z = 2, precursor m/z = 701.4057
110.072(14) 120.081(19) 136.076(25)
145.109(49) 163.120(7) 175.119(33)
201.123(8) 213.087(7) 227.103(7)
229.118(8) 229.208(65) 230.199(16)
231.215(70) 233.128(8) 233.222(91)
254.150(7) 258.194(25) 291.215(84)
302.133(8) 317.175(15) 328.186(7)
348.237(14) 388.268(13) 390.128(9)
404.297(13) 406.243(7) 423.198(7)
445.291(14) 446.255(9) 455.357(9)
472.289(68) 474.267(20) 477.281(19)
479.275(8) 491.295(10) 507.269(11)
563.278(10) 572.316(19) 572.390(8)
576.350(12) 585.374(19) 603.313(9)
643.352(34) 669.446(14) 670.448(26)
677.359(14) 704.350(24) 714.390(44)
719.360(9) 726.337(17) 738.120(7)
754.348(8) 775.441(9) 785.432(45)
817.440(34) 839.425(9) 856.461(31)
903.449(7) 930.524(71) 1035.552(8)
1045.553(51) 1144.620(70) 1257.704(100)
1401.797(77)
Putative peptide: (+144.10)-LVDLLTEAVER
Confidence: 99%
Other candidates: none found
Calculated mass: 1400.7997 Da
Mass error: -2.0 ppm
Share of listed intensity explained: 30%
Bonds covered: 7 of 10
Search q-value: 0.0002
From protein: Arginine--tRNA ligase (argS, Q5F835)
Residues: 389-399
Organism: Neisseria gonorrhoeae
Fragment matches:
mz,ion
145.109,tag ion
175.119,y1
230.199,a1
258.194,b1
302.133,internal TEA
328.186,internal VDL
472.289,b3
474.267,y4
585.374,b4
603.313,y5
817.440,y7
930.524,y8
1045.553,y9
1144.620,y10
Probably co-isolated: (+144.10)-LNAEAAAALQTAGITVEPYAQVADK(+144.10) [z=4] - y1 291.215, y2 406.243, y3 477.281, b4 572.316, y4 576.350, b5 643.352, b6 714.390, y6 775.441, b7 785.432, b8 856.461

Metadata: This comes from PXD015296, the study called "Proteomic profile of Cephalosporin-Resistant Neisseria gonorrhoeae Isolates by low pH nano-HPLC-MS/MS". Organism of origin: Neisseria gonorrhoeae. The study compares the whole-cell proteomes of three extended-spectrum cephalosporin-resistant Neisseria gonorrhoeae clinical isolates with the susceptible reference strain ATCC 49226 to explore resistance mechanisms. All four strains were labelled with iTRAQ 4plex, mixed, and fractionated by high-pH reversed-phase chromatography before low-pH nano-LC-MS/MS. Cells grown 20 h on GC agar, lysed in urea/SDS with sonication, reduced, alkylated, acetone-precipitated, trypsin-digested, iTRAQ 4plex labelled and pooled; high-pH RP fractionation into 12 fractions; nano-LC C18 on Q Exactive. Sample conditions: material: cells; medium: GC agar; time: 20 h growth; extract: whole-cell lysate, tryptic peptides; itraq channels: reference strain ATCC 49226 (114) and three cephalosporin-resistant clinical isolates (115, 116, 117). The peptides result from digestion with trypsin. Data acquired on Q Exactive.